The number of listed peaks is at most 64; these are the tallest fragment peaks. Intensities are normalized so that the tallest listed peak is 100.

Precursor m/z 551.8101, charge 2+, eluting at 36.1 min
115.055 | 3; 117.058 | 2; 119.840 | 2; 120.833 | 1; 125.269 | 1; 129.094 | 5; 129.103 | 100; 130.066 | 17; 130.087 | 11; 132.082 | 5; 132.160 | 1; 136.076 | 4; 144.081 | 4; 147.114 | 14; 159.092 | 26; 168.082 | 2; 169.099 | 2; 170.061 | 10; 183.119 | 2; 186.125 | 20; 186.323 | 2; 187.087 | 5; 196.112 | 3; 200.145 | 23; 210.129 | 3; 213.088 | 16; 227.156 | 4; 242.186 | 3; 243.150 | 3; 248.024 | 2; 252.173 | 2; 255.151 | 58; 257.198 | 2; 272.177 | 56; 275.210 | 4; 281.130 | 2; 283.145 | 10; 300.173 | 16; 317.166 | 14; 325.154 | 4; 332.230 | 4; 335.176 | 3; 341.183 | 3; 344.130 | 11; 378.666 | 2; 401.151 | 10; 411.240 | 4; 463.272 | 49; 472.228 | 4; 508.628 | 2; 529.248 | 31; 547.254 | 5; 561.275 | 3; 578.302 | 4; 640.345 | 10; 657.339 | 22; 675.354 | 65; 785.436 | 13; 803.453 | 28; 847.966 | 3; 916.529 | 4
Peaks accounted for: y1 = 147.114, y2 = 275.210, y3 = 332.230, y4 = 463.272, y5 = 578.302, y6 = 675.354, y7 = 803.453, y8 = 916.529, b2 = 300.173, b5 = 640.345, y1-18 = 129.103, y1-17 = 130.087, y2-18 = 257.198, y5-17 = 561.275, y6-18 = 657.339, y7-18 = 785.436, b3-17 = 411.240, a2 = 272.177, int GK = 186.125, int PD = 213.088, int LK = 242.186, int MGK = 317.166, int KPD = 341.183, int PDM = 344.130, int PDMG = 401.151, int KPDM = 472.228, int PDMGK = 529.248, immonium W = 159.092
Leading candidate: WLKPDMGKK
Confidence in the match: near certain
Formula: C51H83N13O12S
Calculated monoisotopic mass: 1101.6005 Da
Error: +4.7 ppm
Intensity explained: 73%
Backbone bonds with an ion: 8 of 8
Protein: Rabphilin-3A (RPH3A, Q9Y2J0)
Precursor neutral mass: 1101.606 Da

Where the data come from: Sample from Homo sapiens. Precursor fragmentation: HCD.